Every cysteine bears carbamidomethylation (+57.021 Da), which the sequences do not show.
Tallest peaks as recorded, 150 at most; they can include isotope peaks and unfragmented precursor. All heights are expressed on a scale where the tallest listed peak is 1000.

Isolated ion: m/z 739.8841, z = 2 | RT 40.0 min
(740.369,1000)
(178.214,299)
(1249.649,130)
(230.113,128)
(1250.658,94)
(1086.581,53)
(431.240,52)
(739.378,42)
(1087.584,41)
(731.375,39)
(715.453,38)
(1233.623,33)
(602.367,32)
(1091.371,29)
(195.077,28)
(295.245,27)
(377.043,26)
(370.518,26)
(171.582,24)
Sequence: TQYNEQINK[GG]VK
P(correct): 0.80
Next best: TQYNEQINKVK[GG] (prob. 0.10)
Protein's organism: Homo sapiens
Fragment matches for the first candidate: y9 (1249.649); b2 (230.113); y9+i (1250.658); y8 (1086.581); y8+i (1087.584); parent-NH3²⁺ (731.375); y5 (715.453); y4 (602.367)

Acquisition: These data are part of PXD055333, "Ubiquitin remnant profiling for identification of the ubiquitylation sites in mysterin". The sample analysed here came from Homo sapiens. HEK293T lysates trypsin-digested; K-ε-GG ubiquitin remnant peptides enriched (PTMScan kit); EASY-nLC 1200 C18 120-min gradient; Orbitrap Fusion Lumos DDA, HCD 30%. For digestion, trypsin was used. The instrument was Orbitrap Fusion Lumos, and the fragmentation method was HCD.